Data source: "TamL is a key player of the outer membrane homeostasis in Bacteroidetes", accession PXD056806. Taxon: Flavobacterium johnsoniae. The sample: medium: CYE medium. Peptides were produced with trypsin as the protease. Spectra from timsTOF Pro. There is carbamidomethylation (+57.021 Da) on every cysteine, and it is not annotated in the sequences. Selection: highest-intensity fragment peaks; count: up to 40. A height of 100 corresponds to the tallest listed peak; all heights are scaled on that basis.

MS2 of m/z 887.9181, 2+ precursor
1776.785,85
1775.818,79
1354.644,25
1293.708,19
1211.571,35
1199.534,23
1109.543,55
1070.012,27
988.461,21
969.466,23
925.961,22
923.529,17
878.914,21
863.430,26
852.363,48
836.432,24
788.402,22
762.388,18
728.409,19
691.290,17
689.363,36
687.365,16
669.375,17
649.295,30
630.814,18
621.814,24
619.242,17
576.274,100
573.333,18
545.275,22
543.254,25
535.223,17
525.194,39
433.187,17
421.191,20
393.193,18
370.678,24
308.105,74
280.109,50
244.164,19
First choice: CFIGSTWSFISNNNK
Probability correct: 99%
Elemental formula: C79H115N21O24S
Theoretical neutral mass: 1773.8145 Da
Mass error: +4.0 ppm
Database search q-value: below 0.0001
Protein: Lipocalin-like domain-containing protein (SAMN05444388_103242, A0A1M5KWN4)
Organism: Flavobacterium johnsoniae
Order not shown by the fragments: C1-F2, G4-T6, S11-K15
Marked peaks:
280.109: a_2
308.105: b_2
393.193: a_3
421.191: b_3
576.274: y_5
689.363: y_6
836.432: y_7
852.363: b_7
878.914: precursor-H2O 2+
1109.543: y_9
1199.534: b_10
1354.644: y_12